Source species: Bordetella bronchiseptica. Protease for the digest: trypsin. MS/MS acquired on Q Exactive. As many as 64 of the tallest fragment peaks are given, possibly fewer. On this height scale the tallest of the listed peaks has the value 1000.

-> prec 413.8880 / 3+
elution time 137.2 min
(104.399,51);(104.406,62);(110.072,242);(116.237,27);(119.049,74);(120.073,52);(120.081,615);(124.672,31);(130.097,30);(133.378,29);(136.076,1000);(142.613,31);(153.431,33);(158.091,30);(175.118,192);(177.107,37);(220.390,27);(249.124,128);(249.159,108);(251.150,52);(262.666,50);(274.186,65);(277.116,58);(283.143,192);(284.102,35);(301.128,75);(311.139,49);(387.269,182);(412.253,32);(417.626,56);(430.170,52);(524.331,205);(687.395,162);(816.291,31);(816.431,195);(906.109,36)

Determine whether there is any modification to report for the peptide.
The answer is no.

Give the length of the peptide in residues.
Length: 9 residues.

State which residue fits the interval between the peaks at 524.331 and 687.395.
Gap: 163.064 | Match: tyrosine (Y) | Residue mass: 163.063

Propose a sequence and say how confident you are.
IYFEYHLVR
Confidence: confident
Competing matches: nothing close

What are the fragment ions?
y(1)+ +R at 175.12 | y(2)+ +V at 274.19 | y(3)+ +L at 387.27 | y(4)+ +H at 524.33 | y(4)++ at 262.67 | y(5)+ +Y at 687.40 | y(6)+ +E at 816.43 | y(1)-NH3+ at 158.09 | a(2)+ at 249.16 | internal FE-CO at 249.12 | internal HL at 251.15 | internal FE at 277.12 | internal YF-CO at 283.14 | internal YH at 301.13 | internal YF at 311.14 | internal EYH at 430.17 | imm(H) at 110.07 | imm(F) at 120.08 | imm(Y) at 136.08

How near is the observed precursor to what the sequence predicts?
The computed m/z is 413.8889; the error is therefore -2.1 ppm.

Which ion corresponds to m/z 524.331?
Peak at m/z 524.331, assigned y(4)+: the last 4 residues (HLVR), charge 1+.

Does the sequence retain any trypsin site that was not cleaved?
None present.

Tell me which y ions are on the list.
y1, y2, y3, y4, y5 and y6.